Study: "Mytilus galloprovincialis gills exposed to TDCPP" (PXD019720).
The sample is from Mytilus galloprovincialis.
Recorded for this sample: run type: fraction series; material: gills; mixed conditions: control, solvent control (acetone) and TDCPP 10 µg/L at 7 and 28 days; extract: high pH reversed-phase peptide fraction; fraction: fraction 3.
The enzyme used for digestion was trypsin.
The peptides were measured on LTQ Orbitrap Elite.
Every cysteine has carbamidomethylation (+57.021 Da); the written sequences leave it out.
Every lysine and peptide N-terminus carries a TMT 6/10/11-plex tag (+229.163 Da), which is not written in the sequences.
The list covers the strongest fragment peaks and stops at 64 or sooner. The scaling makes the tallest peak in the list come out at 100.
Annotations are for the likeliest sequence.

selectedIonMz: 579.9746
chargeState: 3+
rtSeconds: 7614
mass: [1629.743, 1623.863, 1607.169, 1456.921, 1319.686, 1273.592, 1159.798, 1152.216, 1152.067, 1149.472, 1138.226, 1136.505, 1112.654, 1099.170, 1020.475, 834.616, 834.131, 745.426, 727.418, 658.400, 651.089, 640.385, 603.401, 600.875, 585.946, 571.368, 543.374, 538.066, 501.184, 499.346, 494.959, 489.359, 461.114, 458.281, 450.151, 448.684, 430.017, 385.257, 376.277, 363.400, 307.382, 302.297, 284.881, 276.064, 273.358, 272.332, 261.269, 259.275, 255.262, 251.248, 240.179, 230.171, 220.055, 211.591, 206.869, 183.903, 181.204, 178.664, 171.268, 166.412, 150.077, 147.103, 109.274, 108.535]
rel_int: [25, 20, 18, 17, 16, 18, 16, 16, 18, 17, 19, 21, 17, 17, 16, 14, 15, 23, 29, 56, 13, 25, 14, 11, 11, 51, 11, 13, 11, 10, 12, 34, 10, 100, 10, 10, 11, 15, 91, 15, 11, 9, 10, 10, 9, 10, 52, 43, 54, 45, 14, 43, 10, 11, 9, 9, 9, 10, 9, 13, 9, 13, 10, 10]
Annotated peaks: 458.281: b2; 376.277: y1; 658.400: b4; 571.368: b3; 230.171: cleaved tag; 489.359: y2; 727.418: b5-H2O; 640.385: b4-H2O; 745.426: b5; 1020.475: b7; 603.401: y3; 543.374: a3
Top hit: LDLSSCDDNLK, high, 99%
Calculated mass: 1736.9020 Da
Matched intensity: 37%
Cleavages seen: 8 of 10
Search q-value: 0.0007
Species: Mytilus galloprovincialis
Residues whose order the peaks leave open: L1-D2, C6-D7